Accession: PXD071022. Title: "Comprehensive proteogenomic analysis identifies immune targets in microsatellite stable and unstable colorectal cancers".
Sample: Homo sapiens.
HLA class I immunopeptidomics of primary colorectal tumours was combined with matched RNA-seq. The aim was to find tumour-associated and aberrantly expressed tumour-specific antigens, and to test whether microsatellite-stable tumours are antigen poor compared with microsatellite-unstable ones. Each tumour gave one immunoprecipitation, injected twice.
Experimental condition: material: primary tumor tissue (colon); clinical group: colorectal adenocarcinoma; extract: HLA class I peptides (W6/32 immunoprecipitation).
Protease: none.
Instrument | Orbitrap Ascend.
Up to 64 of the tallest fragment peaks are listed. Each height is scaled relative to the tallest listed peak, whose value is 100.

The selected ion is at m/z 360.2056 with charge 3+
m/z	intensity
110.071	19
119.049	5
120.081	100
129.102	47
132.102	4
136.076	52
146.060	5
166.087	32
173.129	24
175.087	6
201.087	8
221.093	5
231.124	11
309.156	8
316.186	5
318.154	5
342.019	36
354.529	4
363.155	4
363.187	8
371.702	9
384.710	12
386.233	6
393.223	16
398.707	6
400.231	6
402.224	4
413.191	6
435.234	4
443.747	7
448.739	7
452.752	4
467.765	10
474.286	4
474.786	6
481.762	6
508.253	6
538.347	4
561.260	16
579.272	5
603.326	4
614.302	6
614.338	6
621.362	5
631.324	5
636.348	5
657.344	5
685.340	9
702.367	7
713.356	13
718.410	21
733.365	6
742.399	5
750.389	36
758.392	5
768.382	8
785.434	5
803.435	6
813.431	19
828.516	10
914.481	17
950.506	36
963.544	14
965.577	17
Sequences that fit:
- KSLNKREGF (confident, 99%)
Mods: none; Formula: C47H79N15O14; Calculated mass: 1077.5931 Da; Share of listed intensity explained: 28%; Bond coverage: 5 of 8; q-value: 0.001; Taxon: Homo sapiens
Assignments: [(120.081, "F immonium"), (166.087, "y1"), (354.529, "p-17(3+)"), (508.253, "y4"), (636.348, "y5"), (733.365, "y6-17"), (750.389, "y6"), (950.506, "y8")]